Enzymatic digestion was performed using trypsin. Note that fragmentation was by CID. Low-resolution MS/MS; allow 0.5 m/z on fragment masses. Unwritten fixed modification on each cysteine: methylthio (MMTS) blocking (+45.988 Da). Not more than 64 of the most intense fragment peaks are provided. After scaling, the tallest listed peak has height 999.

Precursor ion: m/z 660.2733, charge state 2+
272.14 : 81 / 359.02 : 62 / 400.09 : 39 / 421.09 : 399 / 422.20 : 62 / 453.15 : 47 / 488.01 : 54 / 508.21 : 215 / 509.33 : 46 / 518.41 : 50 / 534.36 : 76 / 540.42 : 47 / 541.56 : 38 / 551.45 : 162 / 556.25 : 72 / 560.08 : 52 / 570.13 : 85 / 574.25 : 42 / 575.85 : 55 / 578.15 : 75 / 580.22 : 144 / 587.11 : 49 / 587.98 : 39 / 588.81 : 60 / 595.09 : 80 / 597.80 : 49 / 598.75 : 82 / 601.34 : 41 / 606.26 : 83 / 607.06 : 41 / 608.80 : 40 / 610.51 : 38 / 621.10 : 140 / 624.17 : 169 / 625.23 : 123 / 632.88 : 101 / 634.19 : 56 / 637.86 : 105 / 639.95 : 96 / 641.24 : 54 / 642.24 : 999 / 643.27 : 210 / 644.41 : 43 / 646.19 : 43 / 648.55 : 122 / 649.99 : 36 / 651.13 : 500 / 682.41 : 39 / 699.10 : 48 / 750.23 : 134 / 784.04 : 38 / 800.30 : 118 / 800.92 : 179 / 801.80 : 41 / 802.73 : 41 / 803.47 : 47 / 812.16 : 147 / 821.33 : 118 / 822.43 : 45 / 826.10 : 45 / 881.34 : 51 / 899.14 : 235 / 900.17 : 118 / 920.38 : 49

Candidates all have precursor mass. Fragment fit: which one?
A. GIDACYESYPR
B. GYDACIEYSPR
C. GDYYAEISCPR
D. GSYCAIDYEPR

Best fit: C

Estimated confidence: 0.99
What each peak is: 272.14 (y2+) | 421.09 (y3+) | 508.21 (y4+) | 621.10 (y5+) | 750.23 (y6+) | 821.33 (y7+) | 570.13 (b5+) | 699.10 (b6+) | 812.16 (b7+) | 881.34 (b8-H2O+) | 651.13 (p-H2O++) | 422.20 (y3+ 13C) | 509.33 (y4+ 13C) | 822.43 (y7+ 13C)